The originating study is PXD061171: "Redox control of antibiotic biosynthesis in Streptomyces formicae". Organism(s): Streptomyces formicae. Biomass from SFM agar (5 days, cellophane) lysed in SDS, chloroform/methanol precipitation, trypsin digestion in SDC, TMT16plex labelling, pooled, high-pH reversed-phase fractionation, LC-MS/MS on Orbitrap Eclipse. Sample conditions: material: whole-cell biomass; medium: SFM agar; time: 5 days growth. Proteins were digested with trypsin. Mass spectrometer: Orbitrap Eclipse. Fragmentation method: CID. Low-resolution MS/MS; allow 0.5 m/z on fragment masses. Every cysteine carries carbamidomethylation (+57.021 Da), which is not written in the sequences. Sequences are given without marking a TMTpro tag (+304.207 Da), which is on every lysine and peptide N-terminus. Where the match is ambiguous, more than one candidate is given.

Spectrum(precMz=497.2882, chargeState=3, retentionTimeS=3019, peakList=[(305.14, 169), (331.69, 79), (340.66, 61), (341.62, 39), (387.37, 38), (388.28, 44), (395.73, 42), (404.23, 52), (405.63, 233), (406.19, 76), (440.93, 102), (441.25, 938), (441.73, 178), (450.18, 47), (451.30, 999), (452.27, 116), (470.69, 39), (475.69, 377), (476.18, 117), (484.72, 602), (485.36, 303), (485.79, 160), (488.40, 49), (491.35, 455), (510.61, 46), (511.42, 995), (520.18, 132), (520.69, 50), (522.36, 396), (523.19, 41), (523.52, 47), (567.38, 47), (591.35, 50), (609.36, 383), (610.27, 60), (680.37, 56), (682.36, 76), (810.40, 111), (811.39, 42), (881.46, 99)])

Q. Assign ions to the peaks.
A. 451.30 y1, 522.36 y2, 609.36 y3, 305.14 y3^2+, 680.37 y4, 340.66 y4^2+, 404.23 b1, 567.38 b2, 682.36 b3, 810.40 b4, 405.63 b4^2+, 881.46 b5, 441.25 b5^2+, 484.72 b6^2+, 520.18 b7^2+, 591.35 y3-H2O, 331.69 y4-H2O^2+, 395.73 y5-H2O^2+, 475.69 b6-H2O^2+, 511.42 b7-H2O^2+, 491.35 prec-H2O^3+, 452.27 y1 iso1, 523.19 y2 iso1, 610.27 y3 iso1, 811.39 b4 iso1

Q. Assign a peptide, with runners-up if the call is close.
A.
- VYDQASAK (prob. 0.99)

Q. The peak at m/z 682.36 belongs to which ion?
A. Assignment for m/z 682.36: b3, i.e. the first 3 residues (VYD), charge 1+.

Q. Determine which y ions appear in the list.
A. y1, y2, y3 and y4.

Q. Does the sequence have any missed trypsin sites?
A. No.